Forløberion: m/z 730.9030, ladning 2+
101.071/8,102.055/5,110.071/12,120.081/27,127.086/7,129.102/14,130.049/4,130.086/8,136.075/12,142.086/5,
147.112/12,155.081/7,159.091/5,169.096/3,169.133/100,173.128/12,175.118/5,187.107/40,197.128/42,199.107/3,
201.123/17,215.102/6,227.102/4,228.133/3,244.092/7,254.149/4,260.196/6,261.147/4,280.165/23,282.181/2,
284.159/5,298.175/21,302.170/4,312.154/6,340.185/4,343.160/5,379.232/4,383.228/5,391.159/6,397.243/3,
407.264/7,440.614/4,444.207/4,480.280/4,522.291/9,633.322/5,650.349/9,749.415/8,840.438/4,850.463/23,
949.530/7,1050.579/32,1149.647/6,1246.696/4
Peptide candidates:
1. DVPVTVTVQDFLK, 0.99
Chemical formula: C67H109N15O21; Precursor error: -0.5 ppm; Intensity explained: 52%; Backbone bonds with an ion: 11 of 12; Protein match: Complement C3 (C3, P01026); Species: Rattus norvegicus; Termini: one end was not made by the enzyme; Residues the ladder does not order: D1-V2
Annotation: 147.11 is y1, 260.20 is y2, 407.26 is y3, 522.29 is y4, 650.35 is y5, 749.42 is y6, 850.46 is y7, 949.53 is y8, 1050.58 is y9, 1149.65 is y10, 1246.70 is y11, 215.10 is b2, 312.15 is b3, 129.10 is y1-H2O, 130.09 is y1-NH3, 633.32 is y5-NH3, 187.11 is a2, 284.16 is a3, 280.17 is internal PVT-H2O, 298.18 is internal PVT, 302.17 is internal TVT, 343.16 is internal VQD, 391.16 is internal QDF, 397.24 is internal VPVT, 444.21 is internal TVQD, 101.07 is immonium Q, 120.08 is immonium F

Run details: The material is from Rattus norvegicus. Cleaved with trypsin.